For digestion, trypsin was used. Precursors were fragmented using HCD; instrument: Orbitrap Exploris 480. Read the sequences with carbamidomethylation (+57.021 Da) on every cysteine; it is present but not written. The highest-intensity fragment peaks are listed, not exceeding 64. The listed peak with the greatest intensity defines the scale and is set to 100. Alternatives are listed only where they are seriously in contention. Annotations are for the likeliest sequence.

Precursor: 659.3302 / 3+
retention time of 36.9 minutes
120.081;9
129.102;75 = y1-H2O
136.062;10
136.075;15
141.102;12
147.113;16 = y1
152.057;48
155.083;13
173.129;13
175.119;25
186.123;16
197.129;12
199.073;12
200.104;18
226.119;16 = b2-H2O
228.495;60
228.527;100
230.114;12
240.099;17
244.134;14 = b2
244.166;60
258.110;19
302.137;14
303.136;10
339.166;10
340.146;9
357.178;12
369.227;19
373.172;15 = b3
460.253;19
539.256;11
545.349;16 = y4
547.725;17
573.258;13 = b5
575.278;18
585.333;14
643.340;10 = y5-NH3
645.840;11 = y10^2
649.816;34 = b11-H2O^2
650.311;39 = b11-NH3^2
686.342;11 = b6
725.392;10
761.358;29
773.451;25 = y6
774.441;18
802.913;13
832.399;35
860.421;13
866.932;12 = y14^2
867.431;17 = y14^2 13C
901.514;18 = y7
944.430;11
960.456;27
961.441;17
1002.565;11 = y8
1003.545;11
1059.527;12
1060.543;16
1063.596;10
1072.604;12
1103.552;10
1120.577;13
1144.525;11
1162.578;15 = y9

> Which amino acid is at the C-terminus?
Lysine, i.e. K.

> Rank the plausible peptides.
DKEAELQCTQLDLERK (secure, 99%)
Likely interfering peptide: QEVQAWDGEVR/2 at m/z 658.81, with y1 175.119; b2 258.110; b3 357.178; y4 460.253; y5 575.278; y6 761.358; y7 832.399; y8 960.456; y9 1059.527